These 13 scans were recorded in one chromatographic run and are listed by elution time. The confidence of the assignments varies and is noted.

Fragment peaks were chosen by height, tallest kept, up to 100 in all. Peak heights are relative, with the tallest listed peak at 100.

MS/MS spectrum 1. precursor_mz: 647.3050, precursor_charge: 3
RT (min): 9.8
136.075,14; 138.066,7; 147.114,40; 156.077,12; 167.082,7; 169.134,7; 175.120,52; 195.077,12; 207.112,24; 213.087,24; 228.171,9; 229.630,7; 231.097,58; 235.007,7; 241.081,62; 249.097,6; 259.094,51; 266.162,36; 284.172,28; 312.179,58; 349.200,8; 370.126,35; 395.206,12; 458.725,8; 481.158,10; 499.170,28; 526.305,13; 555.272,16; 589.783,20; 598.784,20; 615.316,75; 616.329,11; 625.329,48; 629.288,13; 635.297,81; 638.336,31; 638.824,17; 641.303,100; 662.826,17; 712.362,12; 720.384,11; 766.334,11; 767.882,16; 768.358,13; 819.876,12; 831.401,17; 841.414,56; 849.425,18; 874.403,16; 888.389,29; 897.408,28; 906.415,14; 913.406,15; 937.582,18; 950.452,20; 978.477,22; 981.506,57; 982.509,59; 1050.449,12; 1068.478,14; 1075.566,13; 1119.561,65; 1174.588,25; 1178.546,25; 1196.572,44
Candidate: EEEEVKPVEEGHLEHK with a sodium ion in place of a proton (+21.982 Da); the site is not settled
How sure: highly likely, 90%
Peak labels: 147.114 -> y1 | 284.172 -> y2 | 207.112 -> y3++ | 526.305 -> y4 | 720.384 -> y6 | 849.425 -> y7 | 1196.572 -> y10 | 598.784 -> y10++ | 712.362 -> y12++ | 841.414 -> y14++ | 259.094 -> b2 | 897.408 -> b15++ | 266.162 -> y2-H2O | 395.206 -> y3-H2O | 1178.546 -> y10-H2O | 589.783 -> y10-H2O++ | 767.882 -> y13-H2O++ | 241.081 -> b2-H2O | 370.126 -> b3-H2O | 499.170 -> b4-H2O | 819.876 -> b14-H2O++ | 888.389 -> b15-H2O++ | 231.097 -> a2 | 641.303 -> p-H2O+++ | 228.171 -> internal VK

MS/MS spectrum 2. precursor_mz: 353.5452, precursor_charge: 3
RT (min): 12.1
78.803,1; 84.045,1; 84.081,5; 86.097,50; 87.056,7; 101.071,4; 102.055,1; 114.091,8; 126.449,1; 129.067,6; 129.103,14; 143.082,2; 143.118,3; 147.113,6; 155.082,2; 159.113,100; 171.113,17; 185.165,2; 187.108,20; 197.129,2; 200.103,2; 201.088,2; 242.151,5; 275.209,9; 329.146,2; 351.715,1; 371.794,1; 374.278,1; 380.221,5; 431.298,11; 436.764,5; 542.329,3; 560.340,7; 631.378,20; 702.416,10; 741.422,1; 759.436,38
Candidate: SVLGAAEGVKK
How sure: almost certain, 99%
Bond coverage: 9 of 10
Peak labels: 147.113 -> y1 | 275.209 -> y2 | 374.278 -> y3 | 431.298 -> y4 | 560.340 -> y5 | 631.378 -> y6 | 702.416 -> y7 | 351.715 -> y7++ | 759.436 -> y8 | 380.221 -> y8++ | 436.764 -> y9++ | 187.108 -> b2 | 129.103 -> y1-H2O | 542.329 -> y5-H2O | 741.422 -> y8-H2O | 159.113 -> a2 | 101.071 -> internal GA-CO | 129.067 -> internal GA | 143.082 -> internal AA | 143.118 -> internal LG-CO | 171.113 -> internal LG | 200.103 -> internal GAA | 201.088 -> internal AE | 242.151 -> internal LGA | 329.146 -> internal GAAE | 84.045 -> immonium E-H2O | 84.081 -> immonium K-NH3 | 86.097 -> immonium L/I | 102.055 -> immonium E

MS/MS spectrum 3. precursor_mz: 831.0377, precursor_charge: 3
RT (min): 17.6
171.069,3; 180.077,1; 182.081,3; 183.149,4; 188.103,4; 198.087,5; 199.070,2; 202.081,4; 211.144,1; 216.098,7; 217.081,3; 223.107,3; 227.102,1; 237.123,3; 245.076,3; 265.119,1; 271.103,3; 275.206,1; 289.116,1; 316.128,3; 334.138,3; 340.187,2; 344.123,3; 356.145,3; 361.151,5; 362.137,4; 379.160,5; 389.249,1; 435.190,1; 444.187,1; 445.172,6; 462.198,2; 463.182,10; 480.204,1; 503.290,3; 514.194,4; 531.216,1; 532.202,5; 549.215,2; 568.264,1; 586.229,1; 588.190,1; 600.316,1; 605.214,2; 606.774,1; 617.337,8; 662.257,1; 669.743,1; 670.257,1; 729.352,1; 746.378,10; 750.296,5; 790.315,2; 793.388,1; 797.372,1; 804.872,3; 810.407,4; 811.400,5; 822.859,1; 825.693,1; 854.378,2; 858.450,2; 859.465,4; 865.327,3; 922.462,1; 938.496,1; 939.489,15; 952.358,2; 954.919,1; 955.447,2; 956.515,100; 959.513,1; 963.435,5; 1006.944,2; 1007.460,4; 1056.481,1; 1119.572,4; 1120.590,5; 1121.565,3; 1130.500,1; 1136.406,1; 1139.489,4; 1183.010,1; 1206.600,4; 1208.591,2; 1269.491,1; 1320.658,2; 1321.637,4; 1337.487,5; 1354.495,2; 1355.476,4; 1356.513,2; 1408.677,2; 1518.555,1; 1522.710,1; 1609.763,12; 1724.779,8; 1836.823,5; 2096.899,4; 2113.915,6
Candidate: QSYTSSNNSNSN[Deamidated]SYPLENNNKK
How sure: more likely than not, 80%
Alternative assignments: QSYTSSNNSN[Deamidated]SNSYPLENNNKK (less likely, 15%)
Peak labels under the best match: 275.206 -> y2 | 389.249 -> y3 | 503.290 -> y4 | 617.337 -> y5 | 746.378 -> y6 | 859.465 -> y7 | 956.515 -> y8 | 1119.572 -> y9 | 1206.600 -> y10 | 1321.637 -> y11 | 1408.677 -> y12 | 1522.710 -> y13 | 1609.763 -> y14 | 216.098 -> b2 | 379.160 -> b3 | 480.204 -> b4 | 600.316 -> y5-NH3 | 729.352 -> y6-NH3 | 938.496 -> y8-H2O | 939.489 -> y8-NH3 | 198.087 -> b2-H2O | 199.070 -> b2-NH3 | 361.151 -> b3-H2O | 362.137 -> b3-NH3 | 462.198 -> b4-H2O | 463.182 -> b4-NH3 | 750.296 -> b7-H2O | 865.327 -> b8-NH3 | 952.358 -> b9-NH3 | 1354.495 -> b13-H2O | 1355.476 -> b13-NH3 | 1518.555 -> b14-NH3 | 188.103 -> a2 | 183.149 -> internal PL-CO | 202.081 -> internal SN | 211.144 -> internal PL | 237.123 -> internal YT-CO | 265.119 -> internal YT | 271.103 -> internal SSN-H2O | 289.116 -> internal SSN | 340.187 -> internal PLE

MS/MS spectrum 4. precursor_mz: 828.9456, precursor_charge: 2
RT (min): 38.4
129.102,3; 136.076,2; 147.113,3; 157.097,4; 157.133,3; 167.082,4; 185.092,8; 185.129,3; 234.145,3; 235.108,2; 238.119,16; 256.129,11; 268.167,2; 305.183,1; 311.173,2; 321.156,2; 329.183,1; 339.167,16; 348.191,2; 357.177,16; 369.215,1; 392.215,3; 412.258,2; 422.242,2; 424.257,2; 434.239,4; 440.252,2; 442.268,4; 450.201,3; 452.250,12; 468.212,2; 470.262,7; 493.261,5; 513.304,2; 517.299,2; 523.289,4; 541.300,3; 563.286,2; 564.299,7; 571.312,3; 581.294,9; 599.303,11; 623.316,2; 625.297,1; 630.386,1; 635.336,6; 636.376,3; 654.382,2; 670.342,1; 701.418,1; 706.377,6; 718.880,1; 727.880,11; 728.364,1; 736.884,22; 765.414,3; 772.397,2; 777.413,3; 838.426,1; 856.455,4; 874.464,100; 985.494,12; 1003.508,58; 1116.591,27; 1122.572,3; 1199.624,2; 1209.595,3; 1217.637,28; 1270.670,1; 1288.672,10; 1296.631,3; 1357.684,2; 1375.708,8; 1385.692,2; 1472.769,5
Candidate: LAPSATIEPAAAATSASK
How sure: almost certain, 99%
Bond coverage: 17 of 17
Peak labels: 147.113 -> y1 | 234.145 -> y2 | 305.183 -> y3 | 392.215 -> y4 | 493.261 -> y5 | 564.299 -> y6 | 635.336 -> y7 | 706.377 -> y8 | 777.413 -> y9 | 874.464 -> y10 | 1003.508 -> y11 | 1116.591 -> y12 | 1217.637 -> y13 | 1288.672 -> y14 | 1375.708 -> y15 | 1472.769 -> y16 | 736.884 -> y16++ | 772.397 -> y17++ | 185.129 -> b2 | 369.215 -> b4 | 440.252 -> b5 | 541.300 -> b6 | 654.382 -> b7 | 129.102 -> y1-H2O | 856.455 -> y10-H2O | 985.494 -> y11-H2O | 1199.624 -> y13-H2O | 1270.670 -> y14-H2O | 727.880 -> y16-H2O++ | 422.242 -> b5-H2O | 523.289 -> b6-H2O | 636.376 -> b7-H2O | 765.414 -> b8-H2O | 157.133 -> a2 | 412.258 -> a5 | 513.304 -> a6 | 157.097 -> internal PS-CO | 167.082 -> internal PS-H2O | 185.092 -> internal PS | 238.119 -> internal APS-H2O | 256.129 -> internal APS | 311.173 -> internal PAAA | 357.177 -> internal PSAT | 470.262 -> internal PSATI | 599.303 -> internal PSATIE

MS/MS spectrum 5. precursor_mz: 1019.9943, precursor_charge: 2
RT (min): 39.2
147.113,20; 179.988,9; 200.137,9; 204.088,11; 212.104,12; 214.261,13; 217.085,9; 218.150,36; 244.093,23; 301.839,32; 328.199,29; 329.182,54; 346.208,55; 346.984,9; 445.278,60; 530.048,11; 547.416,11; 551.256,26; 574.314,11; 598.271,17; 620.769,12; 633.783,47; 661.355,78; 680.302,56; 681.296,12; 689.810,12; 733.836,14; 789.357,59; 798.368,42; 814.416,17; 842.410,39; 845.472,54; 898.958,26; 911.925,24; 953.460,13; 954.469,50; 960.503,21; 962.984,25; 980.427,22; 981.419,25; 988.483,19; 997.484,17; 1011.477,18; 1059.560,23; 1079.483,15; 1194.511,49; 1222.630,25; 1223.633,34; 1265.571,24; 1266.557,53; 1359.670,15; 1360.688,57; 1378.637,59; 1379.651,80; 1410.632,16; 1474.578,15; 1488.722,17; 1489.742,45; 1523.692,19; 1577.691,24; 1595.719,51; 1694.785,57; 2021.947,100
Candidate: N[Deamidated]QIGHEHYVDAISEVQAK
How sure: more likely than not, 70%
Alternative assignments: NQ[Deamidated]IGHEHYVDAISEVQAK (less likely, 25%)
Peak labels under the best match: 147.113 -> y1 | 218.150 -> y2 | 346.208 -> y3 | 445.278 -> y4 | 574.314 -> y5 | 661.355 -> y6 | 845.472 -> y8 | 960.503 -> y9 | 1059.560 -> y10 | 1222.630 -> y11 | 1359.670 -> y12 | 1488.722 -> y13 | 244.093 -> b2 | 551.256 -> b5 | 680.302 -> b6 | 980.427 -> b8 | 1079.483 -> b9 | 1194.511 -> b10 | 1265.571 -> b11 | 1378.637 -> b12 | 689.810 -> b12++ | 200.137 -> y2-H2O | 328.199 -> y3-H2O | 953.460 -> y17-H2O++ | 1577.691 -> b14-NH3 | 789.357 -> b14-NH3++ | 329.182 -> a3 | 1011.477 -> p-NH3++ | 1223.633 -> y11 M+1 | 1379.651 -> b12 M+1

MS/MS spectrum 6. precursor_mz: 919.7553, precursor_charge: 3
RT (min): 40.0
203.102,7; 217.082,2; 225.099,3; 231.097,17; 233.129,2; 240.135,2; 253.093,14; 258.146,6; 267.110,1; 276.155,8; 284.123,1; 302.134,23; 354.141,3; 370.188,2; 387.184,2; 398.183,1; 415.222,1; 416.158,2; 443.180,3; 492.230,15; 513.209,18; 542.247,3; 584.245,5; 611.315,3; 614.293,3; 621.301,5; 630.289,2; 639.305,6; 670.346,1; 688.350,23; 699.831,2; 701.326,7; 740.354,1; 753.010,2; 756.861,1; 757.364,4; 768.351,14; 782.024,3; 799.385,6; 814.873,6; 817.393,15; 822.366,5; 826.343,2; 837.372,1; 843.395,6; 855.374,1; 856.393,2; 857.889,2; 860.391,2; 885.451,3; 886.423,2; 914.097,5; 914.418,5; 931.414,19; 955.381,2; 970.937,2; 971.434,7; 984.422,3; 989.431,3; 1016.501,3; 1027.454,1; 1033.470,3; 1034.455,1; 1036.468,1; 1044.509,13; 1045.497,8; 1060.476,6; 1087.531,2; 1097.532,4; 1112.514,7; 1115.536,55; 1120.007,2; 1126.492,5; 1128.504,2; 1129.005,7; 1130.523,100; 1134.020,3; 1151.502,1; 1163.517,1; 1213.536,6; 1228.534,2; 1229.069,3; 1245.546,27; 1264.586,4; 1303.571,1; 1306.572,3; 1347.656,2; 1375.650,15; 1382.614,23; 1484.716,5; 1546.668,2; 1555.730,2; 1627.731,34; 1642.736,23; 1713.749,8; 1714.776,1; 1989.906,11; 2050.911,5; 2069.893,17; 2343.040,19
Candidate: TEALSHEYLAPYHDPTDEPVSEEK
How sure: almost certain, 99%
Bond coverage: 18 of 23
Peak labels: 276.155 -> y2 | 203.102 -> y3++ | 492.230 -> y4 | 688.350 -> y6 | 817.393 -> y7 | 1033.470 -> y9 | 1130.523 -> y10 | 1245.546 -> y11 | 1382.614 -> y12 | 1642.736 -> y14 | 1713.749 -> y15 | 1989.906 -> y17 | 1128.504 -> y19++ | 2343.040 -> y20 | 231.097 -> b2 | 302.134 -> b3 | 415.222 -> b4 | 639.305 -> b6 | 768.351 -> b7 | 931.414 -> b8 | 1115.536 -> b10 | 1375.650 -> b12 | 756.861 -> b13++ | 1627.731 -> b14 | 970.937 -> b17++ | 2069.893 -> b18 | 258.146 -> y2-H2O | 387.184 -> y3-H2O | 670.346 -> y6-H2O | 799.385 -> y7-H2O | 914.418 -> y8-H2O | 1112.514 -> y10-H2O | 1163.517 -> y20-NH3++ | 284.123 -> b3-H2O | 621.301 -> b6-H2O | 1097.532 -> b10-H2O | 611.315 -> a6 | 740.354 -> a7 | 1347.656 -> a12 | 217.082 -> internal TD | 225.099 -> internal SH | 253.093 -> internal HD | 267.110 -> internal HE | 354.141 -> internal SHE | 398.183 -> internal PYH | 416.158 -> internal YHD | 443.180 -> internal PTDE | 513.209 -> internal PYHD | 542.247 -> internal PVSEE

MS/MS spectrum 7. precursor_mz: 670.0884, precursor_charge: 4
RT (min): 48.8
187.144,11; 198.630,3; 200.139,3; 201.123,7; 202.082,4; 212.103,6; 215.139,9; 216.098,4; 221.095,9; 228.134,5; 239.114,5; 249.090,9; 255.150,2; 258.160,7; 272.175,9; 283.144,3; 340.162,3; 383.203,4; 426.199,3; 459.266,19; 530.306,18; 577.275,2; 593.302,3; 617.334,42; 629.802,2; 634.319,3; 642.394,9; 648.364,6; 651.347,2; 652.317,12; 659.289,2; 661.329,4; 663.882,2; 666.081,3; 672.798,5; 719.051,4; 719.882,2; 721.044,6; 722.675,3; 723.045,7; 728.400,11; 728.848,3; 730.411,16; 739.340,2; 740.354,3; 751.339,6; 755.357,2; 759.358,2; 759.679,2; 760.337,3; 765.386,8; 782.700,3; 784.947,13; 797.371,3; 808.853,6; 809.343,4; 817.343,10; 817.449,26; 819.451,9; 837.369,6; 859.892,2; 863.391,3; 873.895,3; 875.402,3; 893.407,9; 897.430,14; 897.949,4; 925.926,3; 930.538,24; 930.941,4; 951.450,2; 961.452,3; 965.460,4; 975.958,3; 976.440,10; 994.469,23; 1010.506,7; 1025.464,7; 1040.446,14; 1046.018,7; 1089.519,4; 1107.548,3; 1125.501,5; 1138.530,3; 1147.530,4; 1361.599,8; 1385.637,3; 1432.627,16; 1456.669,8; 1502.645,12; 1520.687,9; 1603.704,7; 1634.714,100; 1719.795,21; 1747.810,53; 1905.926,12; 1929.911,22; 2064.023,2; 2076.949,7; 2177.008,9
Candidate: NRDRDENGTTTTASNILSLSAGNLR selected as M+1
How sure: highly likely, 90%
Bond coverage: 10 of 24
Peak labels: 459.266 -> y4 | 530.306 -> y5 | 617.334 -> y6 | 730.411 -> y7 | 817.449 -> y8 | 930.538 -> y9 | 1010.506 -> y20++ | 1361.599 -> b12 | 1432.627 -> b13 | 760.337 -> b14++ | 873.895 -> b16++ | 1040.446 -> b9-H2O | 672.798 -> b12-NH3++ | 1502.645 -> b14-NH3 | 751.339 -> b14-H2O++ | 808.853 -> b15-NH3++ | 1929.911 -> b18-NH3 | 965.460 -> b18-NH3++ | 216.098 -> internal SAG

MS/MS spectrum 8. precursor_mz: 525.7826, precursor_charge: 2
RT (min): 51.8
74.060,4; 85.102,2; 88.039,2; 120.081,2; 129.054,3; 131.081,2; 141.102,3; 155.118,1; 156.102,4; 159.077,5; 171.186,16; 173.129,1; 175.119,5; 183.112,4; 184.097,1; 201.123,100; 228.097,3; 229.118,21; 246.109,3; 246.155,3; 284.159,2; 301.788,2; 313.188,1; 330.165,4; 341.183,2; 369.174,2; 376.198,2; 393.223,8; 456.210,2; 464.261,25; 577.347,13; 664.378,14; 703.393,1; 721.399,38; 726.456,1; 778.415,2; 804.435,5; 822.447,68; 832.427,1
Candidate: DITGSIAFAR
How sure: almost certain, 99%
Bond coverage: 8 of 9
Peak labels: 175.119 -> y1 | 246.155 -> y2 | 393.223 -> y3 | 464.261 -> y4 | 577.347 -> y5 | 664.378 -> y6 | 721.399 -> y7 | 822.447 -> y8 | 229.118 -> b2 | 330.165 -> b3 | 376.198 -> y3-NH3 | 703.393 -> y7-H2O | 804.435 -> y8-H2O | 369.174 -> b4-H2O | 456.210 -> b5-H2O | 88.039 -> a1 | 201.123 -> a2 | 131.081 -> internal TG-CO | 159.077 -> internal TG | 228.097 -> internal TGS-H2O | 246.109 -> internal TGS | 74.060 -> immonium T | 120.081 -> immonium F

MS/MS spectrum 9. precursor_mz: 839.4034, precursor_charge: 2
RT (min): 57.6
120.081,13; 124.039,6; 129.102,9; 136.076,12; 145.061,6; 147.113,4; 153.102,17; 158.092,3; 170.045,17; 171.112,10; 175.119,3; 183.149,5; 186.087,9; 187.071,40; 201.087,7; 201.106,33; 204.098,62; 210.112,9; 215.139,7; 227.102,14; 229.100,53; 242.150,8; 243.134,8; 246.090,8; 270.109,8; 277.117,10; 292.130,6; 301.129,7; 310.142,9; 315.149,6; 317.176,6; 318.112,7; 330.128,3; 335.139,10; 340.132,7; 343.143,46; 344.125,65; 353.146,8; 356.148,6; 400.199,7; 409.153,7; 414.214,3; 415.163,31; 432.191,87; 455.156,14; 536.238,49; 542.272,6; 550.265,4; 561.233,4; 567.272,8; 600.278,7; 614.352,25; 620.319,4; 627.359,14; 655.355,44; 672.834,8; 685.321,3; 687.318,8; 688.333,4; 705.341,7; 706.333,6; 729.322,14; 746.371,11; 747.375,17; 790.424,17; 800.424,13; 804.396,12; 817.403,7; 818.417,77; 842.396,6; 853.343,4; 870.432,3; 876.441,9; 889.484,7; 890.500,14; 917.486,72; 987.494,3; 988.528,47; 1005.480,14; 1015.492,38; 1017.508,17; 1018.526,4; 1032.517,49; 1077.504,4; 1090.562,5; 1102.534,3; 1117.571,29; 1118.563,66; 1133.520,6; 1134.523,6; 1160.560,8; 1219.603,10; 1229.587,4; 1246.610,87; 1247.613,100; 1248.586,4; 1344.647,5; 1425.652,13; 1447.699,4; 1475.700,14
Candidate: LGAYLHYVAEEPMNA
How sure: highly likely, 95%
Bond coverage: 10 of 14
Peak labels: 204.098 -> y2 | 335.139 -> y3 | 432.191 -> y4 | 561.233 -> y5 | 171.112 -> b2 | 242.150 -> b3 | 655.355 -> b6 | 818.417 -> b7 | 917.486 -> b8 | 988.528 -> b9 | 1117.571 -> b10 | 1246.610 -> b11 | 186.087 -> y2-H2O | 187.071 -> y2-NH3 | 318.112 -> y3-NH3 | 415.163 -> y4-NH3 | 153.102 -> b2-H2O | 627.359 -> a6 | 790.424 -> a7 | 292.130 -> internal GAY | 330.128 -> internal AEE | 343.143 -> internal PMN | 356.148 -> internal EEP | 400.199 -> internal HYV | 414.214 -> internal YLH | 136.076 -> immonium Y | 1247.613 -> b11 M+1

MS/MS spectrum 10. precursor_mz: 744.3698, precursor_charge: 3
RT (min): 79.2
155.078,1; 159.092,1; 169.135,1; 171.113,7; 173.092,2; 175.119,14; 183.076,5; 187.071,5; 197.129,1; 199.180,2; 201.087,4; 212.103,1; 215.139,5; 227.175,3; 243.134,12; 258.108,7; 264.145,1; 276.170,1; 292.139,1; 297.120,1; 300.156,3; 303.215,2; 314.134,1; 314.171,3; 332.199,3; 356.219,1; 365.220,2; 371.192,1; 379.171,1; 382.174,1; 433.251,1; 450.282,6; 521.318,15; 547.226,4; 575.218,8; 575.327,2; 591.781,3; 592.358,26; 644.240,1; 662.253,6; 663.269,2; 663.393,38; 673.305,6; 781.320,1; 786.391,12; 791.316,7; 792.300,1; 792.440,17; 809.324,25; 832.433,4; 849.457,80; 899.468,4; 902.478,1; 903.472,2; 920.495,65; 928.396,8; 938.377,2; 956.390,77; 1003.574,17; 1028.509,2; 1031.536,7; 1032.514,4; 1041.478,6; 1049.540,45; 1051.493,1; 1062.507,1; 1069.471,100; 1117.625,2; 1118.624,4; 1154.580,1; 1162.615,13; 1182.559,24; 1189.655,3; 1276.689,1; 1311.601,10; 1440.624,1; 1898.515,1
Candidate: EGD[Dehydrated]PGHSFFLLEAGEAAAFKR
How sure: more likely than not, 65%
Alternative assignments: EGDPGHS[Dehydrated]FFLLEAGEAAAFKR (less likely, 20%); none of these (less likely, 15%)
Peak labels under the best match: 175.119 -> y1 | 303.215 -> y2 | 450.282 -> y3 | 521.318 -> y4 | 592.358 -> y5 | 663.393 -> y6 | 332.199 -> y6++ | 792.440 -> y7 | 849.457 -> y8 | 920.495 -> y9 | 1049.540 -> y10 | 1162.615 -> y11 | 187.071 -> b2 | 575.218 -> b6 | 662.253 -> b7 | 809.324 -> b8 | 956.390 -> b9 | 1069.471 -> b10 | 1182.559 -> b11 | 591.781 -> b11++ | 1311.601 -> b12 | 433.251 -> y3-NH3 | 575.327 -> y5-NH3 | 832.433 -> y8-NH3 | 902.478 -> y9-H2O | 903.472 -> y9-NH3 | 1031.536 -> y10-H2O | 1032.514 -> y10-NH3 | 644.240 -> b7-H2O | 791.316 -> b8-H2O | 938.377 -> b9-H2O | 547.226 -> a6 | 928.396 -> a9 | 1041.478 -> a10 | 173.092 -> internal EA-CO | 183.076 -> internal EA-H2O | 199.180 -> internal LL-CO | 201.087 -> internal EA | 215.139 -> internal LE-CO | 227.175 -> internal LL | 243.134 -> internal LE | 258.108 -> internal EAG | 276.170 -> internal FK | 292.139 -> internal PGH | 314.171 -> internal LEA | 356.219 -> internal LLE | 371.192 -> internal LEAG | 379.171 -> internal PGHS | 382.174 -> internal SFF | 673.305 -> internal PGHSFF

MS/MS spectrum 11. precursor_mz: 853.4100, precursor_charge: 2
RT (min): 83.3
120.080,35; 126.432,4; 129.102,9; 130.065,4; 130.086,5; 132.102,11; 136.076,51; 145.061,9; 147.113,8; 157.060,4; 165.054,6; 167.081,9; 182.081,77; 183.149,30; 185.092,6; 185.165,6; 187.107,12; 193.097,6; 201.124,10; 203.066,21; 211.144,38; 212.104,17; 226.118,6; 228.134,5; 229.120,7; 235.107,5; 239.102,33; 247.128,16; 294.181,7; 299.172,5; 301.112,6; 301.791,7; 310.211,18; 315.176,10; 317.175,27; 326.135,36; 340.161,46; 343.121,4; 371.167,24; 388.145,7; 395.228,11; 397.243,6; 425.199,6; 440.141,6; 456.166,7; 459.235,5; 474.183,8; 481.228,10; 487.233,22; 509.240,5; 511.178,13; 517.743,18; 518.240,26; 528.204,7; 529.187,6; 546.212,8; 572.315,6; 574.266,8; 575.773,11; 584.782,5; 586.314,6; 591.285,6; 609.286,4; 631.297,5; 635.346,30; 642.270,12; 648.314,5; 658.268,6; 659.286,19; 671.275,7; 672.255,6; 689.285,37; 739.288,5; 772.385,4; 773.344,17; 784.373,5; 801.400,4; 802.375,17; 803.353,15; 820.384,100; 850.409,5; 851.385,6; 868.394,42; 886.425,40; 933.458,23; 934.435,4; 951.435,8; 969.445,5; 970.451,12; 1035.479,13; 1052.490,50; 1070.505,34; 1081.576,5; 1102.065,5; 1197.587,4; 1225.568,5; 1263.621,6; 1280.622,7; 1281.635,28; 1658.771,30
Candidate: NADSSALNLPNQFSDL
How sure: highly likely, 90%
Bond coverage: 9 of 15
Peak labels: 132.102 -> y1 | 247.128 -> y2 | 481.228 -> y4 | 609.286 -> y5 | 820.384 -> y7 | 933.458 -> y8 | 301.112 -> b3 | 388.145 -> b4 | 546.212 -> b6 | 773.344 -> b8 | 886.425 -> b9 | 1225.568 -> b12 | 229.120 -> y2-H2O | 591.285 -> y5-H2O | 802.375 -> y7-H2O | 803.353 -> y7-NH3 | 528.204 -> b6-H2O | 529.187 -> b6-NH3 | 642.270 -> b7-NH3 | 1197.587 -> a12 | 299.172 -> internal ALN | 340.161 -> internal PNQ | 689.285 -> internal PNQFSD | 120.080 -> immonium F

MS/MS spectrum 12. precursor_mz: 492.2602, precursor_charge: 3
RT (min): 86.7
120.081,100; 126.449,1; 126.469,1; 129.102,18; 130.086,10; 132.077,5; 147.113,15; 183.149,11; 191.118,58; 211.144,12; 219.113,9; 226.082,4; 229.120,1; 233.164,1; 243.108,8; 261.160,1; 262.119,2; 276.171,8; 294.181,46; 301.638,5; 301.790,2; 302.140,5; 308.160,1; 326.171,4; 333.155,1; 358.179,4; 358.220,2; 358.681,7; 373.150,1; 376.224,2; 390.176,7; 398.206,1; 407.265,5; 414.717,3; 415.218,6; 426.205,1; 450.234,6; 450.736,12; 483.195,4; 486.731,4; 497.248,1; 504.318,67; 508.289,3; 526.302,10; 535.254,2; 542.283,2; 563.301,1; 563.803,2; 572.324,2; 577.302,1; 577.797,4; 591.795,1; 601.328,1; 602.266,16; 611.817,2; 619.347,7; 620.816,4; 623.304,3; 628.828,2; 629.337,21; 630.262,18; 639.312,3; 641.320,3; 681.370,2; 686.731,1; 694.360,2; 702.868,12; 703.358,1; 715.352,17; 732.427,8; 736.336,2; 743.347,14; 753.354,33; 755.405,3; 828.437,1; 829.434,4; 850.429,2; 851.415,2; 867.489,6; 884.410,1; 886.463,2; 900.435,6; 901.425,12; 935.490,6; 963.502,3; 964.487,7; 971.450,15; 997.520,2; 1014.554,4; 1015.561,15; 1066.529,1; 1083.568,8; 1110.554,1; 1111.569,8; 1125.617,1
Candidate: no peptide assigned

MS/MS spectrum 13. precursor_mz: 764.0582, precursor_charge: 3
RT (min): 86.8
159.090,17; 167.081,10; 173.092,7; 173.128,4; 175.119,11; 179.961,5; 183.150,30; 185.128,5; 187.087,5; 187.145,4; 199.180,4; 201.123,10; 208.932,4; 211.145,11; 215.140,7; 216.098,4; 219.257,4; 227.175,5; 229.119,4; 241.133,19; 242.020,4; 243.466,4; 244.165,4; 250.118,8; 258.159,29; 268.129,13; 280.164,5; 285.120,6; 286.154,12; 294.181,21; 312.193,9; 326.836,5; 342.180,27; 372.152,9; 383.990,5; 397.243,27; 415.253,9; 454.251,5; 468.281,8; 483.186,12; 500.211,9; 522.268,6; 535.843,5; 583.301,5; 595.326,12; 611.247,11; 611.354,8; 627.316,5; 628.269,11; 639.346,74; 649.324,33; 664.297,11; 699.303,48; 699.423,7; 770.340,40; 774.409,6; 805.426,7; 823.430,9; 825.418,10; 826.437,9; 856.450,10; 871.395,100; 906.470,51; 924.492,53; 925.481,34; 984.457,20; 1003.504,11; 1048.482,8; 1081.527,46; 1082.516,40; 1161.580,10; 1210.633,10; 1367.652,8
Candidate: WVPPFPTVPSTPLTAAQQSEH
How sure: almost certain, 99%
Bond coverage: 12 of 20
Peak labels: 285.120 -> y2 | 372.152 -> y3 | 500.211 -> y4 | 628.269 -> y5 | 699.303 -> y6 | 770.340 -> y7 | 871.395 -> y8 | 984.457 -> y9 | 1081.527 -> y10 | 286.154 -> b2 | 825.418 -> b7 | 924.492 -> b8 | 483.186 -> y4-NH3 | 611.247 -> y5-NH3 | 906.470 -> b8-H2O | 258.159 -> a2 | 173.092 -> internal TA | 173.128 -> internal TV-CO | 183.150 -> internal PL-CO | 187.145 -> internal LT-CO | 201.123 -> internal TV | 211.145 -> internal PL | 215.140 -> internal LT | 216.098 -> internal QS | 294.181 -> internal VPP | 312.193 -> internal TPL | 342.180 -> internal PPF | 639.346 -> internal PPFPTV | 159.090 -> immonium W

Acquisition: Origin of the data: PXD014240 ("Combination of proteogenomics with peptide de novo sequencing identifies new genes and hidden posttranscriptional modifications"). The specimen is from Sordaria macrospora. The sample: strain: R19027 (wild type); genotype: wild type; genome: PRJNA391581; material: mycelium; time: 7 days; medium: BMM liquid medium; method: trypsin digestion, pH 8. Cleavage enzyme: trypsin.